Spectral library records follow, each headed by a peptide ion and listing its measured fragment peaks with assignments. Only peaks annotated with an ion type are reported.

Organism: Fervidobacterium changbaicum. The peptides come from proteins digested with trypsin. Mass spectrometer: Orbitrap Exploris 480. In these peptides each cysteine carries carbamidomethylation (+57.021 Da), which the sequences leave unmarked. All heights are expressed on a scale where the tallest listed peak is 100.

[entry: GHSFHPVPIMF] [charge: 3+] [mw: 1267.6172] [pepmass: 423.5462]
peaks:
* 120.080|100% "immonium F"
* 166.086|67% "y1"
* 169.133|12% "int PV-28"
* 183.149|38% "int PI-28"
* 195.087|8% "b2"
* 197.128|6% "int PV"
* 211.143|15% "int PI"
* 283.626|5% "b5^2"
* 332.152|7% "b6^2"
* 334.187|4% "int HPV"
* 372.166|6% "int HSF"
* 381.686|38% "b7^2"
* 429.186|3% "b4"
* 430.212|14% "b8^2"
* 538.252|7% "a5"
* 566.246|31% "b5"
* 734.371|9% "a7"
* 762.364|29% "b7"
* 944.503|4% "a9"
* 972.502|9% "b9"
Confidence: very strong, 99%